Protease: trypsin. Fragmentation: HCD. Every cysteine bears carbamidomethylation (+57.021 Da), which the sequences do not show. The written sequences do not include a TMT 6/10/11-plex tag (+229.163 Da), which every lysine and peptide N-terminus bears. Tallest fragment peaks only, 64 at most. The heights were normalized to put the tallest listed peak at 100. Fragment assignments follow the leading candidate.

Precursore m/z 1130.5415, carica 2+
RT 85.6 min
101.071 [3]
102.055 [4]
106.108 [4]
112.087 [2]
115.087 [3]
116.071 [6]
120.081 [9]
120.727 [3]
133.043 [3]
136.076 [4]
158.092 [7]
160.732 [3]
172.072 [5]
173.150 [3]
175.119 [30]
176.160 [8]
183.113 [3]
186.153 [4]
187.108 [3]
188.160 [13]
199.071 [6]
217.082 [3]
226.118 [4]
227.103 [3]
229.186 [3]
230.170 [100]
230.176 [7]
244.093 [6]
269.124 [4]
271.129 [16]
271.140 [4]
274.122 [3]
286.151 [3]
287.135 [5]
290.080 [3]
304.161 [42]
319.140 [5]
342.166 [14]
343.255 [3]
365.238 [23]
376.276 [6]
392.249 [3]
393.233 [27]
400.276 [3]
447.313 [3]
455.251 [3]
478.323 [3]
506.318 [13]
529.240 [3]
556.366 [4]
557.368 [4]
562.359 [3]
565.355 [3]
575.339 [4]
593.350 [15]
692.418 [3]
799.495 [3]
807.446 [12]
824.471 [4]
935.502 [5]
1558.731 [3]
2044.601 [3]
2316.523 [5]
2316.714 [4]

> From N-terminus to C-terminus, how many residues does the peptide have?
17 residues.

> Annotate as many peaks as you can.
y1 +R (175.119), y2 +E (304.161), b1 +Y (393.233), b2 +L (506.318), b3 +S (593.350), b4 +V (692.418), b5 +D (807.446), b6 +Q (935.502), y1-NH3 (158.092), y2-H2O (286.151), y2-NH3 (287.135), b3-H2O (575.339), a1 (365.238), a2 (478.323), a3 (565.355), int GN (172.072), int SV (187.108), int ES-H2O (199.071), int ES (217.082), int DQ (244.093), int GNV (271.140), int LC (274.122), int CE (290.080), int FGN (319.140), imm Q (101.071), imm E (102.055), imm R-NH3 (112.087), imm F (120.081), imm C(cam) (133.043), imm Y (136.076), cleaved tag (230.170)

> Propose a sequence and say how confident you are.
YLSVDQFGNVLCESDER (0.99)